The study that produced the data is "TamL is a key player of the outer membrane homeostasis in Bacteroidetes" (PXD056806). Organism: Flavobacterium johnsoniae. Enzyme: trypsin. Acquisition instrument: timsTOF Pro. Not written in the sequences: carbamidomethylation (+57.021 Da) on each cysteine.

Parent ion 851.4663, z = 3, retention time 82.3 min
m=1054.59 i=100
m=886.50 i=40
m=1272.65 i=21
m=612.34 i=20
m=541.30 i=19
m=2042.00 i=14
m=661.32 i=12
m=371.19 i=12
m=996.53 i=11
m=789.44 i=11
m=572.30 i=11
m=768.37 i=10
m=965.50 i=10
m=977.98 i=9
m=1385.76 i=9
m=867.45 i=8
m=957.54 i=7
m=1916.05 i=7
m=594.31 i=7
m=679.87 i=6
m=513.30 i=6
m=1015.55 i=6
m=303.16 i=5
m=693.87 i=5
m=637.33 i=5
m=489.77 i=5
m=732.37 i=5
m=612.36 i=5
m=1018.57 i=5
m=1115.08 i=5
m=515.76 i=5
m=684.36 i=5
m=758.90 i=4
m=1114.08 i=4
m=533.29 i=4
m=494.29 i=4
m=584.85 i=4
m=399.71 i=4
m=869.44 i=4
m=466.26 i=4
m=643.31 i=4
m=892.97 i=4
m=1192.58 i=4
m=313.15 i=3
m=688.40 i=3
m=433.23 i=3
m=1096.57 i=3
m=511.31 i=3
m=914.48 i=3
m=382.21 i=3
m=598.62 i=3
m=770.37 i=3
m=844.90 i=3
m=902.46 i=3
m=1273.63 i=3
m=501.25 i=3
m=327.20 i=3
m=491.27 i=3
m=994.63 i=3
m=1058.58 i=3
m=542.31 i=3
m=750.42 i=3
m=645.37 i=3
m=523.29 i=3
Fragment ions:
* 688.40 = y7
* 789.44 = y8 +T
* 886.50 = y9 +P
* 957.54 = y10 +A
* 1054.59 = y11 +P
* 371.19 = b3 +IEQ
* 541.30 = b5 +GL
* 612.34 = b6 +A
* 996.53 = b10
* 1272.65 = b12 +FE
* 523.29 = b5-H2O
* 513.30 = a5
Matches:
  IEQGLAPTSVFELLPAPTGSIGNIK, probability 0.90
Calculated mass: 2551.3898 Da
Precursor mass error: -5.0 ppm
Share of listed intensity explained: 49%
Bonds covered: 10 of 24
Protein's organism: Flavobacterium johnsoniae
Neutral mass: 2551.377 Da
Apparently also in the isolation window: INVALSESTSKLDEVVVMGFASQK, 3+, precursor 851.44. Ions: b3 327.20, y6 637.33, y7 768.37, y19 2042.00